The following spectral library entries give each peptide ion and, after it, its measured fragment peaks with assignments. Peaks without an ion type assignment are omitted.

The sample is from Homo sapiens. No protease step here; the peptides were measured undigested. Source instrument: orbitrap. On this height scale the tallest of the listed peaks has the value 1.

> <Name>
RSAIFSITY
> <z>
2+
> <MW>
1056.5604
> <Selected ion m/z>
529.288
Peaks
120.081=0.866 immonium F|136.076=0.724 immonium Y|182.081=0.573 y_1|283.129=0.277 y_2|428.262=0.145 b_4|547.335=0.096 a_5|
575.329=0.202 b_5|634.367=0.310 a_6|644.351=0.426 b_6-H2O|662.362=0.816 b_6|747.451=1.000 a_7|775.446=0.283 b_7
Confidence: 98%

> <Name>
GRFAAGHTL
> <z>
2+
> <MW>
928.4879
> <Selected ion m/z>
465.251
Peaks
110.071=0.875 immonium H|120.081=0.111 immonium F|132.102=0.061 y_1|195.087=0.032 GH internal|197.103=0.105 b_2-NH3|214.130=0.063 b_2|
233.150=0.101 y_2|344.172=0.029 b_3-NH3|352.198=0.057 y_3-H2O|399.704=0.207 b_8 2+|404.240=0.028 a_4|432.235=0.028 b_4|
475.276=0.062 a_5|503.272=0.066 b_5|532.299=0.207 a_6|551.294=0.037 y_6-H2O|560.294=1.000 b_6|669.357=0.957 a_7|
697.352=0.369 b_7|780.389=0.108 b_8-H2O
Confidence: 99%

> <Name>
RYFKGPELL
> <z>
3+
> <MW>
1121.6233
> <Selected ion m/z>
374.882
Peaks
120.081=0.472 immonium F|127.087=0.343 GP-CO internal|132.102=1.000 y_1|136.076=0.284 immonium Y|155.081=0.411 GP internal|227.103=0.161 PE internal|
284.125=0.124 GPE internal|303.145=0.194 b_2-NH3|320.172=0.167 b_2|439.245=0.341 a_3|439.730=0.134 b_7 2+|467.240=0.525 b_3|
595.335=0.499 b_4|624.360=0.146 a_5|634.345=0.506 b_5-H2O|652.357=0.544 b_5|850.458=0.709 a_7|878.453=0.122 b_7
Confidence: 99%

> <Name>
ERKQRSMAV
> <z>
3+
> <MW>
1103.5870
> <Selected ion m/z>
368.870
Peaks
118.086=0.190 y_1|189.123=0.021 y_2|269.125=0.020 b_2-NH3|286.151=0.016 b_2|384.217=0.093 b_6-H2O 2+|393.223=0.075 b_6 2+|
449.736=0.032 b_7-H2O 2+|698.406=0.061 b_5|888.482=0.311 a_7|916.480=0.240 b_7|959.519=1.000 a_8|969.502=0.036 b_8-H2O|
987.515=0.155 b_8
Confidence: 99%

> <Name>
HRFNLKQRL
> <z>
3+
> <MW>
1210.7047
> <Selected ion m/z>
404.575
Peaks
110.071=1.000 immonium H|120.081=0.490 immonium F|277.141=0.102 b_2-NH3|399.234=0.086 y_3-NH3|416.262=0.310 y_3|527.282=0.128 a_4|
544.356=0.315 y_4|555.278=0.524 b_4|1057.627=0.121 y_8-NH3|1074.653=0.112 y_8|1211.715=0.216 p
Confidence: 99%